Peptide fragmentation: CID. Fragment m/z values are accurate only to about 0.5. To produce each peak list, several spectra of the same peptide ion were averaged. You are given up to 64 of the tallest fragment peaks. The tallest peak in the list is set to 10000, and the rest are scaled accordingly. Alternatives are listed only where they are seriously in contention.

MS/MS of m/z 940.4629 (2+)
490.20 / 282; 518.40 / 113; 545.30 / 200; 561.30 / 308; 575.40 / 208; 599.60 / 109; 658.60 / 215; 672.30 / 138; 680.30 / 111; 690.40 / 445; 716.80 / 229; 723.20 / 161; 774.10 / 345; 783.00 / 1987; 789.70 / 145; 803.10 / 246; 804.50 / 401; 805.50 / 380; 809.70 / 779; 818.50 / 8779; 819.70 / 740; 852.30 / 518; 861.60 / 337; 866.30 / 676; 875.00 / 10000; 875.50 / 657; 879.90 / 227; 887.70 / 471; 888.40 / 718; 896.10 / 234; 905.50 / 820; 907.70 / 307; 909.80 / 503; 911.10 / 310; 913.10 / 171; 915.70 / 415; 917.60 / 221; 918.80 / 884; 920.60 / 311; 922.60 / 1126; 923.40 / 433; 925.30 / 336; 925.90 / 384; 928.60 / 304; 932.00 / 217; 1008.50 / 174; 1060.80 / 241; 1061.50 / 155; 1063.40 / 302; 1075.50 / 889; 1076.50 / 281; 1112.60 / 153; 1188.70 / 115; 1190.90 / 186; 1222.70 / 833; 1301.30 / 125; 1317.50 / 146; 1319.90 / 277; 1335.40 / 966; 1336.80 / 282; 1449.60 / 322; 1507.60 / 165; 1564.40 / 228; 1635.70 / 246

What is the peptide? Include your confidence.
#1 Q[Gln->pyro-Glu]QHLAEQEQFLNDALL	99%

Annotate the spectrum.
- 490.20: b4+
- 545.30: y5+
- 561.30: b5+
- 658.60: y6+
- 690.40: b6+
- 783.00: b13++
- 818.50: b7+
- 875.00: b15++
- 915.70: y8-H2O+
- 1075.50: b9+
- 1076.50: b9+ iso1
- 1222.70: b10+
- 1319.90: y11+
- 1335.40: b11+
- 1449.60: b12+
- 1635.70: b14+